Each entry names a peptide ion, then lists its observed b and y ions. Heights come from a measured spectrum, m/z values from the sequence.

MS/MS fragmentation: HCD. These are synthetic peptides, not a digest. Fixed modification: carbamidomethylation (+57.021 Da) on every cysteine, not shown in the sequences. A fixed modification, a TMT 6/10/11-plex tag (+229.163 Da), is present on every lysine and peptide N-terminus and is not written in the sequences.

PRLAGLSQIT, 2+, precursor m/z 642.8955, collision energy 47
1052.641 / 33 = b8
924.583 / 100 = b7
837.551 / 52 = b6
724.467 / 90 = b5
667.445 / 21 = b4
561.324 / 23 = y5
526.824 / 31 = b8^2+
483.324 / 21 = b2
462.795 / 56 = b7^2+
419.279 / 25 = b6^2+
362.737 / 56 = b5^2+
361.208 / 83 = y3
120.066 / 48 = y1

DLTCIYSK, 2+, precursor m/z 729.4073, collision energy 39
1113.618 / 10 = y7
1082.539 / 6 = b7
1000.534 / 15 = y6
995.507 / 15 = b6
899.486 / 17 = y5
832.444 / 30 = b5
739.455 / 19 = y4
719.360 / 50 = b4
626.371 / 53 = y3
559.329 / 29 = b3
463.308 / 54 = y2
458.281 / 39 = b2
376.276 / 37 = y1
345.197 / 100 = b1

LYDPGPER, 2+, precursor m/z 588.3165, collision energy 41
775.419 / 6 = b5
718.397 / 1 = b4
621.345 / 49 = b3
555.289 / 100 = y5
506.318 / 9 = b2
458.236 / 2 = y4
401.214 / 2 = y3
343.254 / 15 = b1
175.119 / 23 = y1

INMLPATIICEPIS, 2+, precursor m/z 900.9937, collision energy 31
1485.801 / 11 = b11
1356.758 / 6 = b10
1196.727 / 20 = b9
1083.643 / 27 = b8
970.559 / 31 = b7
869.512 / 16 = b6
798.474 / 2 = b5
701.422 / 100 = b4
605.260 / 3 = y5
588.338 / 22 = b3
457.297 / 5 = b2
445.229 / 6 = y4
343.254 / 7 = b1
316.187 / 92 = y3
219.134 / 11 = y2

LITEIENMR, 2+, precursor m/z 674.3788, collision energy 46
1005.503 / 11 = y8
928.555 / 11 = b6
892.419 / 13 = y7
799.513 / 20 = b5
791.372 / 8 = y6
686.429 / 93 = b4
662.329 / 23 = y5
557.386 / 44 = b3
549.245 / 11 = y4
456.338 / 49 = b2
420.202 / 41 = y3
343.254 / 100 = b1
306.159 / 18 = y2
175.119 / 91 = y1

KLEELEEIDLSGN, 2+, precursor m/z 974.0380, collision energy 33
1557.878 / 2 = b9
1442.851 / 1 = b8
1329.767 / 4 = b7
1200.724 / 3 = b6
1071.681 / 2 = b5
958.597 / 3 = b4
908.011 / 1 = b12^2+
879.500 / 4 = b11^2+
835.984 / 9 = b10^2+
829.555 / 2 = b3
779.442 / 100 = b9^2+
721.929 / 15 = b8^2+
700.512 / 1 = b2
665.387 / 53 = b7^2+
600.866 / 20 = b6^2+
587.428 / 3 = b1
390.198 / 2 = y4
277.114 / 6 = y3
190.082 / 3 = y2
133.061 / 5 = y1

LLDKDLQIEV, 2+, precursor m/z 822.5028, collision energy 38
1301.751 / 4 = y9
1284.793 / 4 = b7
1188.667 / 3 = y8
1156.734 / 3 = b6
1073.640 / 7 = y7
1043.650 / 5 = b5
763.963 / 30 = b9^2+
699.442 / 25 = b8^2+
642.900 / 100 = b7^2+
578.871 / 27 = b6^2+
571.365 / 24 = b3
522.329 / 72 = b5^2+
456.338 / 7 = b2
343.254 / 16 = b1

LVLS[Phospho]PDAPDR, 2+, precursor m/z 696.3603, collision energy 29
1217.602 / 3 = b9
1005.522 / 4 = b7
934.485 / 12 = b6
670.315 / 58 = y6
555.407 / 9 = b3
458.236 / 100 = y4
442.323 / 20 = b2
387.199 / 18 = y3
343.254 / 22 = b1
290.146 / 2 = y2
175.119 / 25 = y1

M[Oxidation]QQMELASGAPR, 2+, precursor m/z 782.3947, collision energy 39
1187.584 / 44 = y11
1059.525 / 33 = y10
931.467 / 44 = y9
893.406 / 22 = b5
800.426 / 33 = y8
671.383 / 100 = y7
633.323 / 11 = b3
558.299 / 44 = y6
487.262 / 33 = y5
400.230 / 44 = y4
377.206 / 33 = b1
343.209 / 22 = y3
272.172 / 100 = y2
175.119 / 67 = y1

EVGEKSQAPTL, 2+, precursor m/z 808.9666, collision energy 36
1287.731 / 8 = b8
1258.720 / 6 = y10
1216.694 / 12 = b7
1159.652 / 7 = y9
1102.631 / 4 = y8
1088.635 / 5 = b6
1001.603 / 5 = b5
973.588 / 7 = y7
743.419 / 14 = b10^2+
692.895 / 7 = b9^2+
644.369 / 96 = b8^2+
629.864 / 3 = y10^2+
608.851 / 100 = b7^2+
544.821 / 17 = b6^2+
515.303 / 2 = b3
501.305 / 11 = b5^2+
458.281 / 13 = b2
401.239 / 5 = y4
359.213 / 29 = b1
330.202 / 26 = y3
233.150 / 9 = y2

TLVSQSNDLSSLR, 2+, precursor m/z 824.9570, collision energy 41
1318.696 / 5 = y12
1274.679 / 1 = b10
1205.612 / 7 = y11
1187.647 / 2 = b9
1106.544 / 13 = y10
1074.563 / 17 = b8
1019.512 / 3 = y9
959.536 / 3 = b7
891.453 / 7 = y8
845.493 / 5 = b6
804.421 / 5 = y7
758.461 / 14 = b5
690.378 / 6 = y6
630.402 / 22 = b4
575.351 / 88 = y5
543.370 / 60 = b3
462.267 / 14 = y4
444.302 / 88 = b2
375.235 / 10 = y3
331.218 / 100 = b1
288.203 / 13 = y2
175.119 / 81 = y1